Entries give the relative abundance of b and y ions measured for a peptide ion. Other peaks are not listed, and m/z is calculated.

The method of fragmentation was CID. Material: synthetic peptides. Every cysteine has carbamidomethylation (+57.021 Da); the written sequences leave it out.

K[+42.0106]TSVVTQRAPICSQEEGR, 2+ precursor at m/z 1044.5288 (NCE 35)
359.193: 0.04 "b3"
361.183: 0.13 "y3"
458.261: 0.05 "b4"
490.226: 0.05 "y4"
555.817: 0.02 "b10++"
557.329: 0.06 "b5"
612.359: 0.03 "b11++"
618.284: 0.05 "y5"
651.815: 0.10 "y11++"
658.377: 0.02 "b6"
692.374: 0.01 "b12++"
705.316: 0.15 "y6"
715.844: 0.10 "y12++"
766.368: 0.06 "y13++"
786.436: 0.06 "b7"
799.920: 0.02 "b14++"
815.902: 0.06 "y14++"
864.441: 0.06 "b15++"
865.347: 0.30 "y7"
908.952: 0.12 "y16++"
942.537: 0.47 "b8"
957.473: 0.02 "b17++"
959.476: 0.09 "y17++"
978.431: 0.10 "y8"
1013.574: 0.56 "b9"
1075.484: 1.00 "y9"
1110.627: 0.01 "b10"
1146.521: 0.71 "y10"
1223.711: 0.23 "b11"
1302.622: 0.01 "y11"
1383.741: 0.11 "b12"
1430.681: 0.03 "y12"
1470.773: 0.08 "b13"
1598.832: 0.10 "b14"
1727.875: 0.24 "b15"
1856.917: 0.42 "b16"
1913.939: 0.11 "b17"

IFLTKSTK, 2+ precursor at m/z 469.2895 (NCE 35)
147.113: 0.02 "y1"
261.160: 0.33 "b2"
335.193: 0.07 "y3"
339.213: 0.09 "y6++"
374.244: 0.12 "b3"
412.747: 0.36 "y7++"
463.287: 0.05 "y4"
475.292: 0.01 "b4"
564.335: 0.25 "y5"
603.386: 0.02 "b5"
677.419: 1.00 "y6"
690.419: 0.01 "b6"
791.466: 0.04 "b7"
824.488: 0.12 "y7"

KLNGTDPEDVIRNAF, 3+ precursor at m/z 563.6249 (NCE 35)
166.086: 0.05 "y1"
237.123: 0.01 "y2"
242.186: 0.02 "b2"
351.166: 0.03 "y3"
356.229: 0.01 "b3"
360.214: 0.04 "y6++"
417.727: 0.05 "y7++"
428.214: 0.05 "b8++"
482.248: 0.07 "y8++"
485.727: 0.10 "b9++"
507.267: 0.10 "y4"
514.298: 0.03 "b5"
530.775: 0.02 "y9++"
535.262: 0.21 "b10++"
591.804: 0.07 "b11++"
620.352: 0.17 "y5"
629.325: 0.03 "b6"
669.854: 0.08 "b12++"
719.420: 0.21 "y6"
724.344: 0.02 "y13++"
726.378: 0.01 "b7"
726.876: 0.16 "b13++"
762.394: 1.00 "b14++"
834.447: 0.04 "y7"
855.421: 0.02 "b8"
970.448: 0.02 "b9"
1069.516: 0.02 "b10"